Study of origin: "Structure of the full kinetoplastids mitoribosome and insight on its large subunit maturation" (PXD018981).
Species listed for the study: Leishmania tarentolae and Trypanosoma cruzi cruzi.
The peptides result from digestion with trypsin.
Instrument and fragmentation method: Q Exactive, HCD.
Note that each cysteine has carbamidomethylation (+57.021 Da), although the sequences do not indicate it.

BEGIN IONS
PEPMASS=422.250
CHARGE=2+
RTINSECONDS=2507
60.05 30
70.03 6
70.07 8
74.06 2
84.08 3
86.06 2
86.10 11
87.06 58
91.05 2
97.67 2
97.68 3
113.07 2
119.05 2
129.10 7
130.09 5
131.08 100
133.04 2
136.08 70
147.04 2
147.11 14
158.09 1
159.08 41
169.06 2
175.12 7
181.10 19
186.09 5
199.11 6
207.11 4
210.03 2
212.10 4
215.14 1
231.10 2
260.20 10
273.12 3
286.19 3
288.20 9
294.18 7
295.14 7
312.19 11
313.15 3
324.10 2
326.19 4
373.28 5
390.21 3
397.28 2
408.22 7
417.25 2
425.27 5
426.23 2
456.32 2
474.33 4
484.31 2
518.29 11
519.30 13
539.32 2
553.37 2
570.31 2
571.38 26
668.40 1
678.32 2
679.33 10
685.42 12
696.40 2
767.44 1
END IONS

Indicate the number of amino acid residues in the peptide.
Its length is 8 residues.

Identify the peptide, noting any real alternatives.
1. SANPTILK - 0.99

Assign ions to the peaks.
60.05 -> a1 | 70.07 -> P immonium | 74.06 -> T immonium | 84.08 -> K-NH3 immonium | 86.10 -> L/I immonium | 87.06 -> N immonium | 129.10 -> y1-H2O | 130.09 -> y1-NH3 | 131.08 -> a2 | 147.11 -> y1 | 158.09 -> int AN-CO | 159.08 -> b2 | 181.10 -> int PT-H2O | 186.09 -> int AN | 199.11 -> int PT | 212.10 -> int NP | 215.14 -> int TI | 260.20 -> y2 | 273.12 -> b3 | 286.19 -> y5++ | 294.18 -> int PTI-H2O | 295.14 -> int NPT-H2O | 312.19 -> int PTI | 313.15 -> int NPT | 373.28 -> y3 | 425.27 -> int PTIL | 426.23 -> int NPTI | 456.32 -> y4-H2O | 474.33 -> y4 | 553.37 -> y5-H2O | 571.38 -> y5 | 668.40 -> y6-NH3 | 685.42 -> y6

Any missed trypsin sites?
None.

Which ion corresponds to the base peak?
At m/z 131.08 the ion is a2, which denotes the first 2 residues (SA), charge 1+, minus CO.

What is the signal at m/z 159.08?
The peak at m/z 159.08 is assigned to b2, which represents the first 2 residues (SA), charge 1+.

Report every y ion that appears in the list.
y1, y2, y3, y4, y5 and y6.